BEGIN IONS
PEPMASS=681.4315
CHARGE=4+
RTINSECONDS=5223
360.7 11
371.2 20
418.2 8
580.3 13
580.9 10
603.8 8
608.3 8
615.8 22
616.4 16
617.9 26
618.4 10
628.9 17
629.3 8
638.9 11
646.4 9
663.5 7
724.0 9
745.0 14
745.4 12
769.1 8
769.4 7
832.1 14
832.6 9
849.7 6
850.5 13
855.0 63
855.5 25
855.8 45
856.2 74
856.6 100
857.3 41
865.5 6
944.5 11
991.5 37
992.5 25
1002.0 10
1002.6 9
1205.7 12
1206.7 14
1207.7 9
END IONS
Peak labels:
| m/z | ion |
|---|---|
| 360.7 | y3++ +LK[+304.2071]R |
| 1205.7 | y8+ |
| 603.8 | y8++ |
| 638.9 | y9++ +A |
| 745.0 | y11++ +PD |
| 769.1 | y16+++ |
| 418.2 | b1+ +[+304.2071]-L |
| 617.9 | b6++ |
| 724.0 | b8++ +PD |
| 865.5 | b11++ +AIV |
| 944.5 | b13++ +AS |
| 1002.0 | b14++ +D |
| 850.5 | b16+++ +LK[+304.2071] |
| 856.6 | b11-H2O++ |
ID: [+304.2071]-LLASLK[+304.2071]PDAIVASDLK[+304.2071]R
Posterior probability: 0.99
PTMs: a TMTpro tag on the N-terminus, a TMTpro tag on K6 and a TMTpro tag on K16 | Chemical formula: C105[13C]21H219N25[15N]6O33 | Precursor error: +1.1 ppm | Bonds covered: 8 of 16 | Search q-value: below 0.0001 | Measured neutral mass: 2721.697 Da | Stretches of unproven order: L2-K6, P7-D8, I10-V11, A12-S13, L15-K16

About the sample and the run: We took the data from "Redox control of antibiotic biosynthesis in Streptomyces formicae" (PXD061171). The sample analysed here came from Streptomyces formicae. Experimental condition: material: whole-cell biomass; medium: SFM agar; time: 5 days growth. The digesting enzyme was trypsin. Peptides were fragmented with CID and the spectra were recorded on Orbitrap Eclipse. Fragment m/z values are accurate only to about 0.5.